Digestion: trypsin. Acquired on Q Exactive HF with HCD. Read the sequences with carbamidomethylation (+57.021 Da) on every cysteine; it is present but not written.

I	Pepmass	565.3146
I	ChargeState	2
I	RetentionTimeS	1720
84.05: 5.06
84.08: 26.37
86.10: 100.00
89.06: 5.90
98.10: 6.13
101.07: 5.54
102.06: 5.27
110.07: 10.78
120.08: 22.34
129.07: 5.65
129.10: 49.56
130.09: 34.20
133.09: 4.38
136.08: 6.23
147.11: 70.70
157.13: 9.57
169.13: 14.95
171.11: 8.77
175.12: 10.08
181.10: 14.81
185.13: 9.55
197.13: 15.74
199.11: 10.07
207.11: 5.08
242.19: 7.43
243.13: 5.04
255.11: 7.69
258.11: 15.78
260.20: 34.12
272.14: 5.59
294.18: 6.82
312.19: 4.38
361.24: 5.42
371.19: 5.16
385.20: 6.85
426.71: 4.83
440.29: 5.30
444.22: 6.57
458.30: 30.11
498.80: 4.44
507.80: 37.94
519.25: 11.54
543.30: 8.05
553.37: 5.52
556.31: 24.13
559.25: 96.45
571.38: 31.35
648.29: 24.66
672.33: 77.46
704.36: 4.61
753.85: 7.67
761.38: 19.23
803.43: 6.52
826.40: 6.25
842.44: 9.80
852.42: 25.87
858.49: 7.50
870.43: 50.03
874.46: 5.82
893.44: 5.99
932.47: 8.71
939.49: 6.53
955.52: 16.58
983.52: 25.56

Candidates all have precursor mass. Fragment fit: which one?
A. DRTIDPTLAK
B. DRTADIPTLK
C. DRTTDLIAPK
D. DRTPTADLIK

It is B, DRTADIPTLK. The b and y ions that match come to 5 for A, 14 for B, 5 for C and 7 for D.

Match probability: 99%
Annotation: 147.11 y1, 260.20 y2, 361.24 y3, 458.30 y4, 571.38 y5, 858.49 y8, 507.80 y9++, 272.14 b2, 444.22 b4, 559.25 b5, 672.33 b6, 385.20 b7++, 870.43 b8, 983.52 b9, 129.10 y1-H2O, 130.09 y1-NH3, 242.19 y2-H2O, 440.29 y4-H2O, 553.37 y5-H2O, 498.80 y9-H2O++, 255.11 b2-NH3, 852.42 b8-H2O, 426.71 b8-H2O++, 842.44 a8, 955.52 a9, 556.31 precursor-H2O++, 171.11 PT-CO internal, 181.10 PT-H2O internal, 199.11 PT internal, 294.18 IPT-H2O internal, 312.19 IPT internal, 84.08 Imm-K-NH3, 86.10 Imm-L/I